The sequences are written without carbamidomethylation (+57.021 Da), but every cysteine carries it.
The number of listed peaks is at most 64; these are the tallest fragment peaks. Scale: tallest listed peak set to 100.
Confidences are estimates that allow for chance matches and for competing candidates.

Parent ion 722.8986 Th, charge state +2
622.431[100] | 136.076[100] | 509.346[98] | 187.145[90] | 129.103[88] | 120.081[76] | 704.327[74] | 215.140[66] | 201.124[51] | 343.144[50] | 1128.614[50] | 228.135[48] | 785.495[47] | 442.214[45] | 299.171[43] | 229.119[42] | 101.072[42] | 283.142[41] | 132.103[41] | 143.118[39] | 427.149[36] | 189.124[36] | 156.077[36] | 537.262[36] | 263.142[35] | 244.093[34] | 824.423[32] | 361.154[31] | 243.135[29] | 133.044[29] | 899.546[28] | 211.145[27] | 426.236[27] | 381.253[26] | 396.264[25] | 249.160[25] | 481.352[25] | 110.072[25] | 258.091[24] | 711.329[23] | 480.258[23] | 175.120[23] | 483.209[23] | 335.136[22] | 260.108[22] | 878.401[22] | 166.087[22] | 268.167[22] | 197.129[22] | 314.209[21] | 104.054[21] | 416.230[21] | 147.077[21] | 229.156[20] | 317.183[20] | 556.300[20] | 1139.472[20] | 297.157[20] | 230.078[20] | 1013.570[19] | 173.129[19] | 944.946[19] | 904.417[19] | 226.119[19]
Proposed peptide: KGPLIIYNNDQGL
Confidence in the match: very high
Elemental formula: C65H105N17O20 | Error: +7.2 ppm | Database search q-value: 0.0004 | Species: Nematostella vectensis | Precursor neutral mass: 1443.783 Da | Termini: one end was not made by the enzyme
Ions assigned: 132.103: y1, 189.124: y2, 317.183: y3, 396.264: b4, 509.346: b5, 622.431: b6, 785.495: b7, 899.546: b8, 1013.570: b9, 1128.614: b10, 299.171: y3-H2O, 556.300: b10-NH3(2+), 481.352: a5, 268.167: int. GPL, 381.253: int. GPLI, 101.072: imm(Q), 136.076: imm(Y)

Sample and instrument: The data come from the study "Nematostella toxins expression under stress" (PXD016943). The sample was sourced from Nematostella vectensis. Sample details: material: whole polyps (3 females pooled); strain: North Carolina population; treatment: control (20 °C, normal conditions). Protein digestion was performed with trypsin. Mass spectrometer Q Exactive, fragmentation HCD.